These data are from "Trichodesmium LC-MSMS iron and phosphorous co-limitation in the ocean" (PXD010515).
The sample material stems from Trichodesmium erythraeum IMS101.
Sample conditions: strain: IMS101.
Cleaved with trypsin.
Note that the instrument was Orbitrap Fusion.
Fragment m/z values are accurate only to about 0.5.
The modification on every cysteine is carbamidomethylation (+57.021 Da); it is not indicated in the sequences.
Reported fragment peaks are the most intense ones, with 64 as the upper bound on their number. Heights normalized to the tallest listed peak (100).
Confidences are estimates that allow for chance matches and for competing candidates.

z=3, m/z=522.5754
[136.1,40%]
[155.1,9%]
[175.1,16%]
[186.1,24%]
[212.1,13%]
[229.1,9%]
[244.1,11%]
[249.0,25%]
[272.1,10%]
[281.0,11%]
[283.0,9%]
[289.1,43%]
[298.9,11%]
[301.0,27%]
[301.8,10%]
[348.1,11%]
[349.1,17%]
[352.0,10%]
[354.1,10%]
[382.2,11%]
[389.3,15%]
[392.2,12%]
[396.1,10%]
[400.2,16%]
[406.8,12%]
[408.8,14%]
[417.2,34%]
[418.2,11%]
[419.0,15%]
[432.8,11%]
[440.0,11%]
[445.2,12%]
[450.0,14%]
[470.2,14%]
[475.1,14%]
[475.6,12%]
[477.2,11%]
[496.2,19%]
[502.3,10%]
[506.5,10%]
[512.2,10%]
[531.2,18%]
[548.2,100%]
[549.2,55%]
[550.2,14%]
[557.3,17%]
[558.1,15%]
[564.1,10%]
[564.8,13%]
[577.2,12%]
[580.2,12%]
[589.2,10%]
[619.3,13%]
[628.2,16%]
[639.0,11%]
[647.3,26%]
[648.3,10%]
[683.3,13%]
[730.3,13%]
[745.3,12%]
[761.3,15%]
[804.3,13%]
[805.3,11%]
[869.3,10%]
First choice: IYDANNNNVMQNR
Match probability: 99%
Mods: none | Molecular formula: C63H100N22O23S | Calculated mass: 1564.7052 Da | Precursor mass error: -0.6 ppm | Explained intensity: 36% | Bonds covered: 8 of 12 | Neutral mass: 1564.704 Da
Annotated peaks: {"175.1": "y1+", "289.1": "y2+", "417.2": "y3+", "548.2": "y4+", "647.3": "y5+", "761.3": "y6+", "392.2": "b3+", "577.2": "b5+", "272.1": "y2-NH3+", "400.2": "y3-NH3+", "531.2": "y4-NH3+", "445.2": "b4-H2O+", "136.1": "immonium Y", "418.2": "y3+ isotope", "648.3": "y5+ isotope"}